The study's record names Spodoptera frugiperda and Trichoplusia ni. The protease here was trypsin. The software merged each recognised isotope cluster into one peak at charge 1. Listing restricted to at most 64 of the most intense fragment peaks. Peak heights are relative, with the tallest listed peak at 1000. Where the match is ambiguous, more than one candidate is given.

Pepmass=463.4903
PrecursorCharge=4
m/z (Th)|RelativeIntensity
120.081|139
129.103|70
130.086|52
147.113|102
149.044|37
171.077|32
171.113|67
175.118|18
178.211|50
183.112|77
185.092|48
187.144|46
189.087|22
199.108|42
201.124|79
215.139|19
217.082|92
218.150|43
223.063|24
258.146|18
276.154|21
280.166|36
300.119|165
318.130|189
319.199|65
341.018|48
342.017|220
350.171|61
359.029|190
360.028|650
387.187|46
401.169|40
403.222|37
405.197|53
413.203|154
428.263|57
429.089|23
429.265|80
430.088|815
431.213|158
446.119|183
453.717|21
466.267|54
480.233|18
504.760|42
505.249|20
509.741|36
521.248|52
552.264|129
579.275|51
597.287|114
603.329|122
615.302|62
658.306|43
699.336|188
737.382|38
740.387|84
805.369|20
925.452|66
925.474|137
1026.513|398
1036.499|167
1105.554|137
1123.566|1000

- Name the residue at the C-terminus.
  K (lysine).

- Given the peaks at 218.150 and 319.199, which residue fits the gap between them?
  Between the peaks lies a gap of 101.049, matching threonine (T), for which the residue mass is 101.048.

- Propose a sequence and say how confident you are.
  TDTLPSIPTGQHHFTAK (prob. 99%)

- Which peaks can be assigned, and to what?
  120.081 imm(F), 129.103 y_1-H2O, 130.086 y_1-NH3, 147.113 y_1, 171.113 int(PT-CO), 185.092 int(PS), 187.144 int(TL-CO), 189.087 a_2, 199.108 int(PT), 201.124 y_2-NH3, 215.139 int(TL), 217.082 b_2, 218.150 y_2, 300.119 b_3-H2O, 318.130 b_3, 319.199 y_3, 403.222 a_4, 413.203 b_4-H2O, 431.213 b_4, 466.267 y_4, 504.760 y_9-H2O^2, 505.249 y_9-NH3^2, 521.248 int(PTGQH), 597.287 b_6-H2O, 603.329 y_5, 615.302 b_6, 658.306 int(PTGQHH), 740.387 y_6, 925.474 y_8, 1026.513 y_9, 1105.554 y_10-H2O, 1123.566 y_10

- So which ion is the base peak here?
  The signal at m/z 1123.566 is annotated y_10: the last 10 residues (PTGQHHFTAK), charge 1+.

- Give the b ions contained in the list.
  b2, b3, b4 and b6.